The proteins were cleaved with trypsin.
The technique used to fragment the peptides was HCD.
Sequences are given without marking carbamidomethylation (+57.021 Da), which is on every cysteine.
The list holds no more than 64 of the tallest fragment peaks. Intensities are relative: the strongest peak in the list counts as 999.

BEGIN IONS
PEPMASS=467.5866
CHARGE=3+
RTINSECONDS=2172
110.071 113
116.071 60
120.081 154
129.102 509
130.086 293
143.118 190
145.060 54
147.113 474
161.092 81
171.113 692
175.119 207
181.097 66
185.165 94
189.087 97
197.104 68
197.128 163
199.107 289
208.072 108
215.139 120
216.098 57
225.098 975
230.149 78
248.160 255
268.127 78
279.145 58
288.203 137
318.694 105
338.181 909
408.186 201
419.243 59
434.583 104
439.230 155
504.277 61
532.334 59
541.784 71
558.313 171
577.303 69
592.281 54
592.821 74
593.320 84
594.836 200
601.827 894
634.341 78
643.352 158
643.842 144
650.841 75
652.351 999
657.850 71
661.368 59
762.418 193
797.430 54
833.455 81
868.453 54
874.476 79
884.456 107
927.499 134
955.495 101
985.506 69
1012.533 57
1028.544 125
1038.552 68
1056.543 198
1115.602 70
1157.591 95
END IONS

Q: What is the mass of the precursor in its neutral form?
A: Neutral mass = 3 × (m/z − 1.00728) = 1399.738 Da.

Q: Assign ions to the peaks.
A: 147.11 y1 +K | 248.16 y2 +T | 504.28 y5 +ANA | 874.48 y8 +DRV | 558.31 y11 2+ +GAL | 601.83 y12 2+ +S | 652.35 y13 2+ +T | 199.11 b2 +PT | 541.78 b11 2+ | 577.30 b12 2+ +A | 129.10 y1-H2O | 130.09 y1-NH3 | 230.15 y2-H2O | 116.07 y2-NH3 2+ | 592.82 y12-H2O 2+ | 593.32 y12-NH3 2+ | 643.35 y13-H2O 2+ | 643.84 y13-NH3 2+ | 181.10 b2-H2O | 268.13 b3-H2O | 171.11 a2 | 145.06 int(SG) | 161.09 int(TS-CO) | 189.09 int(TS) | 216.10 int(SGA)

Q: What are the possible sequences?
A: PTSGALDRVANATK
Match confidence: confident
Alternative assignments: none

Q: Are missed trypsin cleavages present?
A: It contains 1, located after R8.

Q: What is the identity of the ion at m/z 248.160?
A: The ion y2 gives the peak at m/z 248.160; it corresponds to the last 2 residues (TK), charge 1+.

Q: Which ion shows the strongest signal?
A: m/z 652.351: y13 2+, the last 13 residues (TSGALDRVANATK), charge 2+.

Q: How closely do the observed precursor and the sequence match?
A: Compared with the calculated m/z (467.5879), the error amounts to -2.8 ppm.